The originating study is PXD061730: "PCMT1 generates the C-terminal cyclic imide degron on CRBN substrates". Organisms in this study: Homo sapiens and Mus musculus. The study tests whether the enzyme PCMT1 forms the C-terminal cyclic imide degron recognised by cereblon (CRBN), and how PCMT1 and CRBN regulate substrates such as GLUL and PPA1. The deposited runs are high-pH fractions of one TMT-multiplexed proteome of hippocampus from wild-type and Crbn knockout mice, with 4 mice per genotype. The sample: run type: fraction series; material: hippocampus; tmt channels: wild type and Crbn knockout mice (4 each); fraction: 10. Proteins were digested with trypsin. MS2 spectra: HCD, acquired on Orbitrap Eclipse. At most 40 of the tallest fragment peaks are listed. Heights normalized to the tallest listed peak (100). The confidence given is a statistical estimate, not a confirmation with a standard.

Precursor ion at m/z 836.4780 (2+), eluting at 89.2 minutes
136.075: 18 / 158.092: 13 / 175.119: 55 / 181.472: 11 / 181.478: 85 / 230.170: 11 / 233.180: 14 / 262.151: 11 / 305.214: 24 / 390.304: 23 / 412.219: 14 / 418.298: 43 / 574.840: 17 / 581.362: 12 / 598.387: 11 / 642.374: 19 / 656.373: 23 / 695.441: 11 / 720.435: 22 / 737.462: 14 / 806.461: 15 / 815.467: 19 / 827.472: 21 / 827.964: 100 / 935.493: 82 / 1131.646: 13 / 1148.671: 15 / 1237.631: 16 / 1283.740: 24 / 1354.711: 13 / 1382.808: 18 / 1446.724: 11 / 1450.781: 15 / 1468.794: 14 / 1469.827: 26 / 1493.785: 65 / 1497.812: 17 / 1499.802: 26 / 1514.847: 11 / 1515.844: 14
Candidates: {"[TMTpro]-LYRPGSVAYVSR": 0.99}
Modifications: a TMTpro tag on the N-terminus
Precursor error: -0.9 ppm
Intensity explained: 54%
Bond coverage: 7 of 11
Measured neutral mass: 1670.941 Da
Fragment ions: 136.075 imm Y, 158.092 y1-NH3, 175.119 y1, 262.151 y2, 305.214 cleaved tag, 390.304 a1, 412.219 internal PGSVA, 418.298 b1, 574.840 b8++, 581.362 b2, 656.373 b9++, 720.435 b3-NH3, 737.462 b3, 827.472 p-H2O++, 827.964 p-NH3++, 935.493 y9, 1131.646 b8-NH3, 1148.671 b8, 1237.631 y11-NH3